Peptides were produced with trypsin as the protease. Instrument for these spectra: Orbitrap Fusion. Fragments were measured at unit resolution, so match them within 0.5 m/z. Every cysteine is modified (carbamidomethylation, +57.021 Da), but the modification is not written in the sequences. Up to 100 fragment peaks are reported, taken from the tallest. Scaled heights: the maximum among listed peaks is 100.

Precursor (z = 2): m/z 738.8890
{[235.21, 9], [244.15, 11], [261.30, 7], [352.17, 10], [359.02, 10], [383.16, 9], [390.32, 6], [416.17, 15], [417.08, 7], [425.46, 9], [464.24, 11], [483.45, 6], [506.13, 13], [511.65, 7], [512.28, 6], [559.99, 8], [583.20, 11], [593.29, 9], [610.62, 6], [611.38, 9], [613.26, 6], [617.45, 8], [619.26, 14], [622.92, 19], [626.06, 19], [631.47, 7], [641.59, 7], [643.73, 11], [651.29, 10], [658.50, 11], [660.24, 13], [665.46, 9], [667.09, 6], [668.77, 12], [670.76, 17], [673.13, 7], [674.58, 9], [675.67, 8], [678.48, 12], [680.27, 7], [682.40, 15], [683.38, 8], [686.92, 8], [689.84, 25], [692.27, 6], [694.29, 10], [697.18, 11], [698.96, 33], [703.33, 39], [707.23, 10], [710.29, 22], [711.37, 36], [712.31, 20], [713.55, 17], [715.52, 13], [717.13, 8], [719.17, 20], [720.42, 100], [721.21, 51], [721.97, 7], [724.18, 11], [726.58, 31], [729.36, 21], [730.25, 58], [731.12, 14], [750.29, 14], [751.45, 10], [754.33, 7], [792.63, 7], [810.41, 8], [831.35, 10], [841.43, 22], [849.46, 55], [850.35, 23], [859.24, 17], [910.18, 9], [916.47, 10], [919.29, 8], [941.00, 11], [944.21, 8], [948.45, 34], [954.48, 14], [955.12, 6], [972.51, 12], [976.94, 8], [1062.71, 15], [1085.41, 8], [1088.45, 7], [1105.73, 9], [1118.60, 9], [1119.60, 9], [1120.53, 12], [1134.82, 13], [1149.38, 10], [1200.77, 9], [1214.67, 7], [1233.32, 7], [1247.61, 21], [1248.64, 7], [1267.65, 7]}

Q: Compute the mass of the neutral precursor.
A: Applying (m/z − 1.00728) × 2 yields 1475.763 Da.

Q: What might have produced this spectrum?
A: NDEGLVVNTYKPK [secure, 99%]

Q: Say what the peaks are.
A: 244.15 y2+; 359.02 b3+; 416.17 b4+; 425.46 y7++; 512.28 b5-NH3+; 559.99 y10++; 710.29 b7-NH3+; 730.25 p-H2O++; 750.29 y6+; 841.43 b8+; 849.46 y7+; 850.35 y7+ isotope; 948.45 y8+; 1088.45 b10-NH3+; 1118.60 y10+; 1247.61 y11+; 1248.64 y11+ isotope

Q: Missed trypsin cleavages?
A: There are none.

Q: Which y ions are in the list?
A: y2, y6, y7, y8, y10 and y11.

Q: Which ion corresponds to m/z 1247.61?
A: m/z 1247.61 corresponds to y11+, i.e. the last 11 residues (EGLVVNTYKPK), charge 1+.